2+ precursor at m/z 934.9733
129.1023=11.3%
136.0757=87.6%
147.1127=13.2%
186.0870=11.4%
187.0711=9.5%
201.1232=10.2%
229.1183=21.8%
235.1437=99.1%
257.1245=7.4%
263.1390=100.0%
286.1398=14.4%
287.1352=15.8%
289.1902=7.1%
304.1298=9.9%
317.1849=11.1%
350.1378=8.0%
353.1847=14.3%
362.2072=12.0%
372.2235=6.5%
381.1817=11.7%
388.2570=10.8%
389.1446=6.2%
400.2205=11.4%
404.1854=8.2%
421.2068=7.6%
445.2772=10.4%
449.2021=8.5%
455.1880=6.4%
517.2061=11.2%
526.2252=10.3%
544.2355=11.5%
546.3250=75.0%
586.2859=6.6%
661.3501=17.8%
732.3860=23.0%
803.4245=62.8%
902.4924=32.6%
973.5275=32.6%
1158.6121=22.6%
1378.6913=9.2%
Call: VYVEGYGQAVAADTGGAIK, 99%
Mods: none
Molecular formula: C83H129N21O28
Precursor error: +0.2 ppm
Intensity explained: 83%
Bonds covered: 13 of 18
Precursor neutral mass: 1867.932 Da
Marked peaks: 129.1023 -> y1-H2O, 136.0757 -> Imm-Y, 147.1127 -> y1, 186.0870 -> internal GQ, 187.0711 -> internal EG, 201.1232 -> internal VE-CO, 229.1183 -> internal VE, 235.1437 -> a2, 257.1245 -> internal GQA, 263.1390 -> b2, 286.1398 -> internal VEG, 287.1352 -> internal TGGA, 362.2072 -> b3, 388.2570 -> y4, 445.2772 -> y5, 449.2021 -> internal YVEG, 546.3250 -> y6, 661.3501 -> y7, 732.3860 -> y8, 803.4245 -> y9, 902.4924 -> y10, 973.5275 -> y11, 1158.6121 -> y13, 1378.6913 -> y15

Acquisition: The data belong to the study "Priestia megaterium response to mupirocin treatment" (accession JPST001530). The sample was obtained from Priestia megaterium NBRC 15308 = ATCC 14581. Conditions of this sample: strain: NBRC 15308 (ATCC 14581). Peptides were produced with trypsin as the protease. Instrument = Q Exactive.